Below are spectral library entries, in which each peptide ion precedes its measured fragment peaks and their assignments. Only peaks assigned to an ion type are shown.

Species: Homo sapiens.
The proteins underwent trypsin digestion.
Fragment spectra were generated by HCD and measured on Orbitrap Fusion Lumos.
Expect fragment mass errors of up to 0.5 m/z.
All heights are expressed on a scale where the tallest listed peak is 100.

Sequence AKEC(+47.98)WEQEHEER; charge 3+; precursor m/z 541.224
159.1 19 imm(W)
175.2 22 y1
183.2 7 b2-17
200.2 57 b2
285.9 26 y4^2
301.2 3 a3
304.2 25 y2
311.2 9 b3-18
329.2 40 b3
350.3 9 y5^2
398.3 5 b6^2
405.2 22 y6-18^2
414.4 32 y6^2
433.3 27 y3
434.3 5 y3 13C
478.9 100 y7^2
480.3 11 b4
570.3 38 y4
571.7 71 y8^2
638.3 16 a5 or y9-18^2
647.5 20 y9^2
666.2 6 b5
681.4 6 y5-18
699.4 43 y5
700.3 12 y5 13C
795.3 3 b6
810.4 10 y6-17
811.3 4 y6-17 13C
827.4 40 y6
828.4 12 y6 13C
956.5 21 y7
957.5 8 y7 13C
ID confidence: 90%